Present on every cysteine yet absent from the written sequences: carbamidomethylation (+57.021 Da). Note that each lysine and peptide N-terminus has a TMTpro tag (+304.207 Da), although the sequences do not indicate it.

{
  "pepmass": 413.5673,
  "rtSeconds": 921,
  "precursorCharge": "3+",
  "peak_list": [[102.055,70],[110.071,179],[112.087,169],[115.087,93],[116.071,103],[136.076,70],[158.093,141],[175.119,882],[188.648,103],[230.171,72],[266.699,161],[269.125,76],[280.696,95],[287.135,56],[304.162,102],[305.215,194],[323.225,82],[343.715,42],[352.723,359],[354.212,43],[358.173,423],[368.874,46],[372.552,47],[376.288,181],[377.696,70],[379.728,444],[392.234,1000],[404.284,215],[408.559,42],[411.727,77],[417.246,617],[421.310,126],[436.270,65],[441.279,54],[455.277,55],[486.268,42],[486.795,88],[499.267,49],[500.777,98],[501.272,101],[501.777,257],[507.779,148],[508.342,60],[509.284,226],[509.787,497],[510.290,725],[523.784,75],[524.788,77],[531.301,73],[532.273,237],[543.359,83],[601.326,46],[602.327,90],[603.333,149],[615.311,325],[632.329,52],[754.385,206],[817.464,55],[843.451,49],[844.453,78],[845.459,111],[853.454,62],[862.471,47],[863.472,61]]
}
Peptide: VRM(ox)DLER - 99%
Error: +2.2 ppm; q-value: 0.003; Neutral mass: 1237.680 Da
Annotated peaks:
102.06  imm(E)
112.09  imm(R-NH3)
158.09  y1-NH3
175.12  y1
280.70  b2 2+
287.14  y2-NH3
304.16  y2
305.22  intact tag
354.21  b3 2+
376.29  a1
392.23  precursor-CH4SO 3+
404.28  b1
411.73  b4 2+
417.25  y3
523.78  b6-H2O 2+
532.27  y4
543.36  b2-NH3
615.31  y5-CH4SO

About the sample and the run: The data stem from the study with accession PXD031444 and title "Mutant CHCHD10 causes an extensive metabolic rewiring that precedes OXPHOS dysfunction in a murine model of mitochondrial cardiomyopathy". Biological source: Mus musculus. Sample conditions: material: heart. The enzyme used for digestion was trypsin. Spectra from Orbitrap Fusion Lumos, fragmentation method HCD.